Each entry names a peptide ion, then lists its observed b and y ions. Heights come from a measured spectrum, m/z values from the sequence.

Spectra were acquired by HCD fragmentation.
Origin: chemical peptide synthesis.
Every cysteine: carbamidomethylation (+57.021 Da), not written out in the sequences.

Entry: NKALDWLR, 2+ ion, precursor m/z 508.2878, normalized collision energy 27
175.12 (6) (y1+)
243.15 (20) (b2+)
288.20 (1) (y2+)
314.18 (18) (b3+)
427.27 (5) (b4+)
451.27 (21) (y7++)
474.28 (20) (y3+)
542.29 (8) (b5+)
589.31 (16) (y4+)
702.39 (47) (y5+)
773.43 (100) (y6+)
841.46 (2) (b7+)

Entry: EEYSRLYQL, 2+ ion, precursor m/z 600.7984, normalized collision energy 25
132.10 (33) (y1+)
259.09 (46) (b2+)
260.16 (45) (y2+)
422.16 (4) (b3+)
423.22 (13) (y3+)
471.22 (6) (b7++)
471.76 (7) (y7++)
535.25 (32) (b8++)
536.31 (1) (y4+)
665.29 (12) (b5+)
692.41 (10) (y5+)
778.37 (29) (b6+)
779.44 (42) (y6+)
941.44 (83) (b7+)
942.50 (100) (y7+)
1069.49 (25) (b8+)
1071.55 (4) (y8+)

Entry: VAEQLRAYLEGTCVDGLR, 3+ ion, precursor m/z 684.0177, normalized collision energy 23
171.11 (43) (b2+)
175.12 (14) (y1+)
300.16 (14) (b3+)
345.22 (29) (y3+)
360.18 (21) (y6++)
410.70 (29) (y7++)
428.21 (21) (b4+)
439.21 (21) (y8++)
460.25 (86) (y4+)
466.25 (36) (b8++)
503.73 (14) (y9++)
522.80 (36) (b9++)
541.30 (43) (b5+)
559.32 (100) (y5+)
587.32 (50) (b10++)
615.83 (21) (b11++)
666.35 (29) (b12++)
719.35 (79) (y6+)
755.38 (14) (y13++)
768.44 (14) (b7+)
811.92 (14) (y14++)
820.40 (29) (y7+)
875.95 (14) (y15++)
877.42 (100) (y8+)
931.50 (57) (b8+)
940.47 (57) (y16++)
975.99 (29) (y17++)
1006.46 (57) (y9+)
1044.58 (36) (b9+)
1119.55 (14) (y10+)
1173.63 (29) (b10+)

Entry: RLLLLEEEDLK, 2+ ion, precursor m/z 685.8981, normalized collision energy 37
147.11 (38) (y1+)
260.20 (36) (y2+)
270.19 (2) (b2+)
375.22 (7) (y3+)
383.28 (5) (b3+)
496.36 (12) (b4+)
504.27 (4) (y4+)
609.44 (18) (b5+)
633.31 (3) (y5+)
738.49 (24) (b6+)
762.35 (2) (y6+)
867.53 (18) (b7+)
875.44 (2) (y7+)
996.57 (12) (b8+)
1111.60 (100) (b9+)
1224.68 (6) (b10+)

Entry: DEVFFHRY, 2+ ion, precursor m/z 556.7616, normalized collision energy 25
245.08 (83) (b2+)
311.66 (3) (y4++)
338.18 (14) (y2+)
344.15 (44) (b3+)
385.19 (24) (y5++)
434.73 (48) (y6++)
466.22 (17) (b7++)
475.24 (45) (y3+)
491.21 (11) (b4+)
499.25 (14) (y7++)
622.31 (61) (y4+)
638.28 (2) (b5+)
769.38 (100) (y5+)
775.34 (5) (b6+)
868.45 (28) (y6+)

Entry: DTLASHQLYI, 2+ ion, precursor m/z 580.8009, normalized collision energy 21
132.10 (36) (y1+)
217.08 (11) (b2+)
295.17 (62) (y2+)
330.17 (6) (b3+)
401.20 (5) (b4+)
433.72 (21) (b8++)
472.76 (9) (y8++)
515.25 (45) (b9++)
625.29 (3) (b6+)
673.37 (3) (y5+)
753.35 (9) (b7+)
760.40 (11) (y6+)
831.44 (20) (y7+)
866.44 (100) (b8+)
944.52 (11) (y8+)
1029.50 (53) (b9+)

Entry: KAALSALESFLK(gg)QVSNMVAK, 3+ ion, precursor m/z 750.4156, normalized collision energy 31
147.11 (49) (y1+)
200.14 (24) (b2+)
218.15 (63) (y2+)
317.22 (20) (y3+)
384.26 (17) (b4+)
436.25 (11) (b9++)
471.29 (12) (b5+)
559.80 (66) (y9++)
562.30 (17) (y5+)
616.34 (28) (y10++)
649.33 (93) (y6+)
655.41 (24) (b7+)
687.39 (38) (b12++)
733.40 (13) (y12++)
748.40 (97) (y7+)
751.42 (76) (b13++)
784.46 (38) (b8+)
797.92 (13) (y13++)
800.96 (14) (b14++)
854.46 (32) (y14++)
871.49 (39) (b9+)
876.46 (100) (y8+)
901.49 (21) (b16++)
933.49 (29) (y16++)
1016.55 (22) (b18++)
1018.56 (61) (b10+)
1052.07 (13) (b19++)
1061.07 (21) (y19++)
1118.60 (49) (y9+)
1131.64 (59) (b11+)
1231.68 (24) (y10+)

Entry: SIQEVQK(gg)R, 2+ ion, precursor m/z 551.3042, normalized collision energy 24
175.12 (24) (y1+)
201.12 (99) (b2+)
329.18 (22) (b3+)
387.22 (20) (y5++)
451.25 (26) (y6++)
458.22 (31) (b4+)
545.32 (21) (y3+)
644.38 (15) (y4+)
773.43 (100) (y5+)
901.48 (22) (y6+)

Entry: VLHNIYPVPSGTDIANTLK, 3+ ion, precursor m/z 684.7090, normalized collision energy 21
370.71 (5) (b6++)
419.23 (39) (b7++)
468.77 (13) (b8++)
517.30 (1) (b9++)
546.32 (2) (y5+)
558.80 (100) (y11++)
577.35 (5) (b5+)
656.86 (2) (y13++)
659.41 (2) (y6+)
740.41 (17) (b6+)
774.44 (2) (y7+)
837.46 (2) (b7+)
875.48 (2) (y8+)
932.50 (4) (y9+)
936.53 (38) (b8+)
1019.54 (4) (y10+)
1116.59 (37) (y11+)

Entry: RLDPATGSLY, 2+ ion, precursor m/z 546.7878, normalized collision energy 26
182.08 (62) (y1+)
270.19 (1) (b2+)
295.17 (24) (y2+)
327.68 (8) (b6++)
356.19 (3) (b7++)
382.20 (5) (y3+)
385.22 (14) (b3+)
399.71 (18) (b8++)
439.22 (2) (y4+)
456.25 (2) (b9++)
540.27 (4) (y5+)
553.31 (24) (b5+)
654.36 (16) (b6+)
708.36 (4) (y7+)
711.38 (17) (b7+)
798.41 (90) (b8+)
911.49 (100) (b9+)

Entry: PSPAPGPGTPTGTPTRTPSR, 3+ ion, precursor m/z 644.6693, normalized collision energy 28
185.09 (9) (b2+)
282.14 (2) (b3+)
353.18 (16) (b4+)
585.81 (4) (y11++)
664.85 (1) (y13++)
713.38 (10) (y14++)
741.89 (9) (y15++)
790.41 (100) (y16++)
825.93 (7) (y17++)
874.46 (22) (y18++)
917.97 (5) (y19++)

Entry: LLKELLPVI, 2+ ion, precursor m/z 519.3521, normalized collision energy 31
132.10 (41) (y1+)
227.18 (15) (b2+)
231.17 (20) (y2+)
328.22 (100) (y3+)
404.27 (18) (b7++)
441.31 (17) (y4+)
484.31 (58) (b4+)
597.40 (43) (b5+)
710.48 (98) (b6+)
811.53 (31) (y7+)
906.60 (22) (b8+)

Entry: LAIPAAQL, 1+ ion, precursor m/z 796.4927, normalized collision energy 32
185.13 (7) (b2+)
260.16 (12) (y2+)
298.21 (4) (b3+)
331.20 (11) (y3+)
395.27 (2) (b4+)
402.23 (2) (y4+)
466.30 (2) (b5+)
499.29 (100) (y5+)
537.34 (6) (b6+)
612.37 (9) (y6+)
665.40 (4) (b7+)